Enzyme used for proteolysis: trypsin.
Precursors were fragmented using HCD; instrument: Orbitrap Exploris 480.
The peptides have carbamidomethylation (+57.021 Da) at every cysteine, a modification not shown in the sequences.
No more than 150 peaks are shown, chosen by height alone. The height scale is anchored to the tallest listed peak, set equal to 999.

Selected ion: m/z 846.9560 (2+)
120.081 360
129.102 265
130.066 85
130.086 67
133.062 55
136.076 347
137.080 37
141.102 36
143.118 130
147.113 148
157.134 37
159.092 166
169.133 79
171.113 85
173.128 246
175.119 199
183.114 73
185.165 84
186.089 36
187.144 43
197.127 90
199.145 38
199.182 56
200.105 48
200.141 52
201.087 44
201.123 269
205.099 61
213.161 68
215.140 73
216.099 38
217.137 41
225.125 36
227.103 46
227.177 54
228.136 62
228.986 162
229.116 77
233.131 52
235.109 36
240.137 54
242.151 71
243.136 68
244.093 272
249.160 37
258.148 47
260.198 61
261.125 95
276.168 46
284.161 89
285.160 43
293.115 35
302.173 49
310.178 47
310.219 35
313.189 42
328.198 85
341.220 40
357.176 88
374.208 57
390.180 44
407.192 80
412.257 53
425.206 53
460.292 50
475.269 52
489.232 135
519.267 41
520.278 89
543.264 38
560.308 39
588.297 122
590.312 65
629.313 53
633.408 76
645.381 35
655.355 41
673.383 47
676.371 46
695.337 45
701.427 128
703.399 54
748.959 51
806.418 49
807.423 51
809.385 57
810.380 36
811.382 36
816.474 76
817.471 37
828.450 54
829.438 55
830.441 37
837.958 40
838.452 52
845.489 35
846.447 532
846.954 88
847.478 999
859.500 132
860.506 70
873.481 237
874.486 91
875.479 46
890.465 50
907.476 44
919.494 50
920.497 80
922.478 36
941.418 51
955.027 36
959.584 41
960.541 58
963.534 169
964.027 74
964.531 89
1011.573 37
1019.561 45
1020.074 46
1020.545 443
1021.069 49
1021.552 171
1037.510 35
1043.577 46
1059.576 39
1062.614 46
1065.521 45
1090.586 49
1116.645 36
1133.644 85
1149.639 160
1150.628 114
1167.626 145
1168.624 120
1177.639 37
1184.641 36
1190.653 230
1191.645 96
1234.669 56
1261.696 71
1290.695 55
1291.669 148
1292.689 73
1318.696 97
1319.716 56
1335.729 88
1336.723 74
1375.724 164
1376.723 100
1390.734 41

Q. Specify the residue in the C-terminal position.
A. Arginine, i.e. R.

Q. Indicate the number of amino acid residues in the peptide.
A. Number of residues: 17.

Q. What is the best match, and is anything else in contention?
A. FGIGGAGLFGDLQALTR
Estimated confidence: 99%

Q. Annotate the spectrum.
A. Imm-F at 120.081, y1 at 175.119, int. GGA at 186.089, b2 at 205.099, int. GIG at 228.136, int. AGL at 242.151, y2 at 276.168, int. LQA at 313.189, int. DLQ at 357.176, y4 at 460.292, b8-H2O at 655.355, y6 at 701.427, y7 at 816.474, y7 13C at 817.471, prec-H2O(2+) at 837.958, prec-NH3(2+) at 838.452, prec(2+) at 846.954, y8 at 873.481, y8 13C at 874.486, y9 at 1020.545, y9 13C at 1021.552, y10 at 1133.644, y11 at 1190.653, y12 at 1261.696, y13 at 1318.696, y14 at 1375.724, y14 13C at 1376.723